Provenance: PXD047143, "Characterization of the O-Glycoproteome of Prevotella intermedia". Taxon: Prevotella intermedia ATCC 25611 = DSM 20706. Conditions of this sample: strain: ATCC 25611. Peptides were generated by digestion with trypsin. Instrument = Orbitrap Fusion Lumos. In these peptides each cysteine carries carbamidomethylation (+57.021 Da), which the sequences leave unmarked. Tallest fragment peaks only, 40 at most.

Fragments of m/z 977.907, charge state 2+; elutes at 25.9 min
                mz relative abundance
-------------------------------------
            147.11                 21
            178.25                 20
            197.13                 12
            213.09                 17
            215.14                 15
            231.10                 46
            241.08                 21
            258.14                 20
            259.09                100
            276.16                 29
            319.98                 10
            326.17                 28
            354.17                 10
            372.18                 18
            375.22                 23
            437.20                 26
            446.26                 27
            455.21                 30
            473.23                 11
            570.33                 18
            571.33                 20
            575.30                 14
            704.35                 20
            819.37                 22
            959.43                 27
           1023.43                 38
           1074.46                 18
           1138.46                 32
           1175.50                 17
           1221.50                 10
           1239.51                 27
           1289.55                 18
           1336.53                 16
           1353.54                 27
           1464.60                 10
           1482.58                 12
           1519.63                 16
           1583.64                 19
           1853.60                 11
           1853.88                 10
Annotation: 147.11 is y1, 197.13 is IT-18 internal, 215.14 is IT internal, 231.10 is a2, 241.08 is b2-18, 258.14 is y2-18, 259.09 is b2, 276.16 is y2, 354.17 is b3-18, 372.18 is b3, 375.22 is y3, 446.26 is y4, 455.21 is b4-18, 473.23 is b4, 575.30 is y5, 704.35 is y6, 819.37 is y7, 959.43 is y9-64, 1023.43 is y9, 1074.46 is y10-64, 1138.46 is y10, 1175.50 is y11-64, 1221.50 is y11-18, 1239.51 is y11, 1289.55 is y12-64, 1336.53 is y12-17, 1353.54 is y12, 1482.58 is y13, 1519.63 is y14-64, 1583.64 is y14
ID: EEITENTDGM(+15.99)DEEAVEK, 99%
Chemical formula: C77H123N19O38S | Theoretical neutral mass: 1953.7997 Da | Matched intensity: 81% | Stretches of unproven order: G9-M10